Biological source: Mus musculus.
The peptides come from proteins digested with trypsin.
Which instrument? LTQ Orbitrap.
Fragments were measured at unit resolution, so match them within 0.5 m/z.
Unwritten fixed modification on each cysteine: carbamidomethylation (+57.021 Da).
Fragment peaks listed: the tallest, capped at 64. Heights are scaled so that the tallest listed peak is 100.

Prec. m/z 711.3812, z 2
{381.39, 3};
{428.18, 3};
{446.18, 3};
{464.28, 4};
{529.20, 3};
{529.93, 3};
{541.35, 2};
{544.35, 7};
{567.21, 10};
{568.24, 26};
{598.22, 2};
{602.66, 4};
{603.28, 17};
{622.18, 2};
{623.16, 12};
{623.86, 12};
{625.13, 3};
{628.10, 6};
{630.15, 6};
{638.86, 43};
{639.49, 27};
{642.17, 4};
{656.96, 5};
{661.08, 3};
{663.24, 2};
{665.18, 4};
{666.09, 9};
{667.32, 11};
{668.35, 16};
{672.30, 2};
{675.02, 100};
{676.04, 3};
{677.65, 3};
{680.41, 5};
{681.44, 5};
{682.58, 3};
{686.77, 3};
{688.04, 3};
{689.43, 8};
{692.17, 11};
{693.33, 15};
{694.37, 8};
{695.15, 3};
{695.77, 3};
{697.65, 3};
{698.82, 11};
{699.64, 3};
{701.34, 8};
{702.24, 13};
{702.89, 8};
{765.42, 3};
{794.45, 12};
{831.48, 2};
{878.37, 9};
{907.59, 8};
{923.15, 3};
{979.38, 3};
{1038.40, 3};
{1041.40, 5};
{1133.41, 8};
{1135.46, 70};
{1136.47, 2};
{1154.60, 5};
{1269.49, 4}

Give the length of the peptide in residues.
12 amino acid residues.

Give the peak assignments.
y(9) at 1135.46; y(5)-H2O at 639.49; y(9)++ at 568.24; precursor-H2O++ at 702.24; y(6) at 794.45; b(8) at 878.37; y(7) at 907.59; y(4) at 544.35; b(10) at 1154.60; b(9) at 1041.40; b(11) at 1269.49; b(7) at 765.42; y(3) at 381.39

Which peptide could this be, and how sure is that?
1) TGQPMIHIYLDK[Label:13C(6)], secure, 99%

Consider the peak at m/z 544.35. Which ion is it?
The annotation at m/z 544.35 is y(4), which stands for the last 4 residues (YLDK), charge 1+.

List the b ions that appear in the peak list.
b7, b8, b9, b10 and b11.